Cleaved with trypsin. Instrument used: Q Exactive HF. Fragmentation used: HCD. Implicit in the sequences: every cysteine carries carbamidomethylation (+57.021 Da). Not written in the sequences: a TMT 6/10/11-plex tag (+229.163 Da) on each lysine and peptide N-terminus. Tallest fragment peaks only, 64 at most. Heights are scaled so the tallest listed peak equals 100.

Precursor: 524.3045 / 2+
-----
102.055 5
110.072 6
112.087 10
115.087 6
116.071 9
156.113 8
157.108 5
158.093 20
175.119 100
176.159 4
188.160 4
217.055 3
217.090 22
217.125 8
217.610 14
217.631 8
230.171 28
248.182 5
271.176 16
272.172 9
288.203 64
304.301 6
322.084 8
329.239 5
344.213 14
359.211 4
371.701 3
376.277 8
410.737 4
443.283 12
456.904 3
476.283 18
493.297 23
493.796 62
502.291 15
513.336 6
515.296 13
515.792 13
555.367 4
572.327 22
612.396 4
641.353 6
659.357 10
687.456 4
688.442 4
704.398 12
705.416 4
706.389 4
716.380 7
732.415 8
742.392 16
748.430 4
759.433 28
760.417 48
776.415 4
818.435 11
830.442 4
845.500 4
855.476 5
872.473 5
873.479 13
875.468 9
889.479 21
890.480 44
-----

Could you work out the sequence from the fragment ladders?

From precursor m/z 524.3045 and charge 2+, the neutral mass comes to 1046.594 Da.

y series from the C-terminal end, starting value H2O + H+ (19.018):
y1 175.119: +156.101 = R
y2 288.203: +113.084 = L/I
y4 476.283: +188.080 = possibly G + M, or S + T
y6 704.398: +228.115 = possibly D + L/I, or E + V
What remains between the final y ion and the whole peptide (MH+)? 343.20 = N with the terminal +229.16

Reading from the N-terminal end, the b series starts at a proton (1.007):
b1 344.213: +343.206 = N with the terminal +229.16
b2 443.283: +99.070 = V
b3 572.327: +129.044 = E
b4 659.357: +87.030 = S
b6 873.479: +214.122 = possibly L/I + T
MH+ - H2O - last b ion: 156.11 = R

b 659.357 plus y 288.203 differs from the neutral mass plus two protons by 101.05 = T

Spectrum assigned to NVESTLR (calc. 1046.592 Da). The masses do not tell L from I, so that choice is not read from the ladders.

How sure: high, 98%
Ions assigned:
  175.12 y1
  288.20 y2
  476.28 y4
  704.40 y6
  344.21 b1
  443.28 b2
  572.33 b3
  659.36 b4
  873.48 b6
  157.11 y1-H2O
  158.09 y1-NH3
  271.18 y2-NH3
  641.35 b4-H2O
  742.39 b5-H2O
  855.48 b6-H2O
  845.50 a6
  515.30 p-H2O(2+)
  515.79 p-NH3(2+)
  102.06 imm. E
  112.09 imm. R-NH3
  230.17 cleaved tag